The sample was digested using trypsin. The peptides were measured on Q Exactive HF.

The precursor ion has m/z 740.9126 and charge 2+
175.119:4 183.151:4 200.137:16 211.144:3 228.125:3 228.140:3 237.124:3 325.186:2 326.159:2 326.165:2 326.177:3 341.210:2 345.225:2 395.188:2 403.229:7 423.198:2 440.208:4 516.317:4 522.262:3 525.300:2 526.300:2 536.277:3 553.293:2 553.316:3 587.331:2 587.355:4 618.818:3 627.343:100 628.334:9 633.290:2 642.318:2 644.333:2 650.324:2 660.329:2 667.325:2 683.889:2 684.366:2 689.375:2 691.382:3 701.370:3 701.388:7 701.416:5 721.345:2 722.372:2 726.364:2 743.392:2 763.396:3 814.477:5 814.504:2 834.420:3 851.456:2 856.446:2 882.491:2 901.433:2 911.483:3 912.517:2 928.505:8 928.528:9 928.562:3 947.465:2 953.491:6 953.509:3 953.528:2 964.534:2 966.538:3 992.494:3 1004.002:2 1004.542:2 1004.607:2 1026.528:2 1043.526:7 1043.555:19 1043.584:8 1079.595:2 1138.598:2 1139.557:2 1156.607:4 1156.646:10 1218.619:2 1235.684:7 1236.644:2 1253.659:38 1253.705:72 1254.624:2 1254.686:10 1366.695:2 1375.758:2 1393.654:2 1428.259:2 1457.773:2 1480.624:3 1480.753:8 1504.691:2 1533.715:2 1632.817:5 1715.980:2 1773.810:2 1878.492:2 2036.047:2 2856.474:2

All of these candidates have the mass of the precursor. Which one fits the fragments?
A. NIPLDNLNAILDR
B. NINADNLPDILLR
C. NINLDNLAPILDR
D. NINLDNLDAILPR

Best fit: A
Tally of matched b and y ions: 14 for A, 4 for B, 6 for C and 4 for D.

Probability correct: 99%
Ion assignments: 627.343 y11^2, 1253.705 y11, 1043.555 y9, 200.137 a2, 1156.646 y10, 928.528 y8, 403.229 y3, 1235.684 y11-H2O, 701.388 y6, 814.477 y7, 587.355 y5, 516.317 y4, 175.119 y1, 183.151 internal IP-CO, 536.277 b5-NH3, 211.144 internal IP, 911.483 y8-NH3, 763.396 b7-NH3, 553.293 b5, 1026.528 y9-NH3, 325.186 b3, 1236.644 y11-NH3, 684.366 y6-NH3, 683.889 y12^2, 650.324 b6-NH3, 525.300 a5